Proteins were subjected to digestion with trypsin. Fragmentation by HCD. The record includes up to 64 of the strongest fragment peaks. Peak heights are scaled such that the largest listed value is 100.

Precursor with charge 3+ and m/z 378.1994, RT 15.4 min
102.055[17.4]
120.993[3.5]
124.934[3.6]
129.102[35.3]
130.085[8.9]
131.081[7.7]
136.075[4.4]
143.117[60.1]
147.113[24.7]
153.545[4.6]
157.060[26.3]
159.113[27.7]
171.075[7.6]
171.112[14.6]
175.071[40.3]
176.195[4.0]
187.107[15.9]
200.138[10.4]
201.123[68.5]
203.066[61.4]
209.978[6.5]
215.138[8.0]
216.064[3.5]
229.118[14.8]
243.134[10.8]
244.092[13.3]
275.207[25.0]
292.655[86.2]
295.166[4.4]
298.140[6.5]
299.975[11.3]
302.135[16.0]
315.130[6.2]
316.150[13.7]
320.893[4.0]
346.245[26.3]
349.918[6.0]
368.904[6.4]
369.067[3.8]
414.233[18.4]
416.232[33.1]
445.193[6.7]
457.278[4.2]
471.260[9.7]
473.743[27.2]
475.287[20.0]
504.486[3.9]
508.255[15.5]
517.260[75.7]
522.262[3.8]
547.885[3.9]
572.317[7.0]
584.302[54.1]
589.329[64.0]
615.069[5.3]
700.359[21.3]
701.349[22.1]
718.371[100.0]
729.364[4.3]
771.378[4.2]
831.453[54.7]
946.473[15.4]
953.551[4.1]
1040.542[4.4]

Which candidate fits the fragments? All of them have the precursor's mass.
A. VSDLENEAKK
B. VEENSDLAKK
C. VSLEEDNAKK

A
Tally of matched b and y ions: 14 for A, 5 for B and 7 for C.

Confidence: near certain
Fragment annotation: y1 147.113, y2 275.207, y3 346.245, y4 475.287, y5 589.329, y5++ 295.166, y6 718.371, y7 831.453, y7++ 416.232, y8 946.473, y8++ 473.743, y9++ 517.260, b2 187.107, b3 302.135, y1-H2O 129.102, y1-NH3 130.085, y4-H2O 457.278, y6-H2O 700.359, y6-NH3 701.349, y9-H2O++ 508.255, a2 159.113, int. SD-CO 175.071, int. AK 200.138, int. DL-CO 201.123, int. SD 203.066, int. LE-CO 215.138, int. DL 229.118, int. LE 243.134, int. EN 244.092, int. SDL-H2O 298.140, int. NEA 315.130, int. SDL 316.150, int. SDLE 445.193, imm. E 102.055